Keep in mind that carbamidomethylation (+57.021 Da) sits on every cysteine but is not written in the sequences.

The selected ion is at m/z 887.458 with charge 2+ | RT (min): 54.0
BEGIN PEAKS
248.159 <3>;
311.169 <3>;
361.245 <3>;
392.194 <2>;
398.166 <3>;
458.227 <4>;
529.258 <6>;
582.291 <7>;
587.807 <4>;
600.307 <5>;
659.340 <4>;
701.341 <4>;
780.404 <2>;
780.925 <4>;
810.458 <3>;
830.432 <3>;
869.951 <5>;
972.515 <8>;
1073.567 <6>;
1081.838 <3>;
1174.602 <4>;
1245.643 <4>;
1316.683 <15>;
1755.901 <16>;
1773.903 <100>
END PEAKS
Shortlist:
#1 NTLEAATTYN(-nh3)HTLITK - 70%
Observed mass: 1772.901 Da
Marked peaks: 248.16 = y2, 361.25 = y3, 972.52 = y8, 1073.57 = y9, 1174.60 = y10, 587.81 = y10++, 1245.64 = y11, 1316.68 = y12, 830.43 = y15++, 458.23 = b4, 529.26 = b5, 600.31 = b6, 701.34 = b7, 311.17 = b3-H2O, 582.29 = b6-H2O, 1773.90 = p

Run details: Proteins were cut into peptides with trypsin. Note that the instrument was timsTOF HT.